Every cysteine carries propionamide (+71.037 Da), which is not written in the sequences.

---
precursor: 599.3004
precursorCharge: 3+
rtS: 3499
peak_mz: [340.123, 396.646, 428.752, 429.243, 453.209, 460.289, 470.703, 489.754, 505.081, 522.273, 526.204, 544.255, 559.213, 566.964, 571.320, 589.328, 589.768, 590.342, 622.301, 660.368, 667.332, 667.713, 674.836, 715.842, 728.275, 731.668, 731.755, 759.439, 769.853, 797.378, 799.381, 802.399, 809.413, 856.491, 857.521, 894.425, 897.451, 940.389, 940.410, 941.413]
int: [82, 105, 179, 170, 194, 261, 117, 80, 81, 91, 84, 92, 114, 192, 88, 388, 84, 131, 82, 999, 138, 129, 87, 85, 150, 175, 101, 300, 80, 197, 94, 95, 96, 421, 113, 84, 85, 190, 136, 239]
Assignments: 340.12 (b3), 428.75 (y8++), 453.21 (b4), 460.29 (y4), 470.70 (b9++), 571.32 (y11++), 589.33 (y5), 660.37 (y6), 759.44 (y7), 802.40 (b16-H2O++), 856.49 (y8), 940.41 (b9)
Leading candidate: DSHLSN[+0.9840]GLDPVAETAIR
Probability correct: 0.70
Next best: none in contention

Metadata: The biological source of the sample is Homo sapiens. The protease used was trypsin. Data acquired on timsTOF Pro.